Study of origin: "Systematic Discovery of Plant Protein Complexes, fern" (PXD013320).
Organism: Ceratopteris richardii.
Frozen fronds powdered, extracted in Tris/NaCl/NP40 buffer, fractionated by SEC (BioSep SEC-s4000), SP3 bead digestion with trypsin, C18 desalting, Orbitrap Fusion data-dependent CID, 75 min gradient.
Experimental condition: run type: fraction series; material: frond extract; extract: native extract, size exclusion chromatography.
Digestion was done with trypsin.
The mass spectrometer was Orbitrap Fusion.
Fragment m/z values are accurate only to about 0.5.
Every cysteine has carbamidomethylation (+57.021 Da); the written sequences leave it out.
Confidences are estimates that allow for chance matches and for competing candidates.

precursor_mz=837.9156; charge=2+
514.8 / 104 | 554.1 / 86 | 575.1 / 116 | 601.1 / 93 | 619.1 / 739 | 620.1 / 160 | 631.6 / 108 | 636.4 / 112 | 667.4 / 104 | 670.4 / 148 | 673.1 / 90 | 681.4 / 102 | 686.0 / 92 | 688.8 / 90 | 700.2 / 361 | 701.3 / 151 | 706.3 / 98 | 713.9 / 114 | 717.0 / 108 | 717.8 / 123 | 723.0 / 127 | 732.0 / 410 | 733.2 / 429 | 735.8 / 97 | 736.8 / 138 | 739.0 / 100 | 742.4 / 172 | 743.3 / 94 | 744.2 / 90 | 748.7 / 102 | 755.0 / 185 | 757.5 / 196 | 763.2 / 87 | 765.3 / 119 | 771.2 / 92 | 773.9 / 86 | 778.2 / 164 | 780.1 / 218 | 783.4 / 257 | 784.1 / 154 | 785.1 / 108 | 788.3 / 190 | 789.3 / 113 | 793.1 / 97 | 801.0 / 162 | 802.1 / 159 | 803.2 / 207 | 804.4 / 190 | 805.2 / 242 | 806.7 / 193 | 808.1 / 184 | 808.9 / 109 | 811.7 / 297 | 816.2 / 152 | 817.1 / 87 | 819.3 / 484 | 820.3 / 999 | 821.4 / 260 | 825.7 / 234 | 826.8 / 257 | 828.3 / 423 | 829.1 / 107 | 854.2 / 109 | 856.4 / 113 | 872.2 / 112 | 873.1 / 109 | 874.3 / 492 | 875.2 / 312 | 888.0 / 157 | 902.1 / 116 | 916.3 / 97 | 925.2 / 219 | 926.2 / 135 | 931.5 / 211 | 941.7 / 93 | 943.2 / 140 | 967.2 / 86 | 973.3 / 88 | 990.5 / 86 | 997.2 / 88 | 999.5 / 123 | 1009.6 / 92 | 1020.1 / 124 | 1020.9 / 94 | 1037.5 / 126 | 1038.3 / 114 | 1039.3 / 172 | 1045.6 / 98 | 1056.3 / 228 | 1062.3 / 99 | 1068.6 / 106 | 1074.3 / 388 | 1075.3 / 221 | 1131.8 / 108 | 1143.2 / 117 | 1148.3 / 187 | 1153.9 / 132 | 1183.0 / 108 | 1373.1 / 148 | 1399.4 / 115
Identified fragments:
- y5, 619.1
- y6, 732.0
- y7, 803.2
- y8, 874.3
- y9, 973.3
- y10, 1074.3
- b6, 601.1
- b9, 872.2
- b10, 943.2
- b11, 1056.3
- b14, 1399.4
- b9-H2O, 854.2
- b10-H2O, 925.2
- y5 13C, 620.1
- y8 13C, 875.2
- b10-H2O 13C, 926.2
- y10 13C, 1075.3
Interpretation: ETAADITVAALPMDEK
Confidence: 0.99
Formula: C71H119N17O27S
Precursor error: -0.9 ppm
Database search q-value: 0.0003
Organism: Ceratopteris richardii
Stretches of unproven order: E1-I6, P12-D14, E15-K16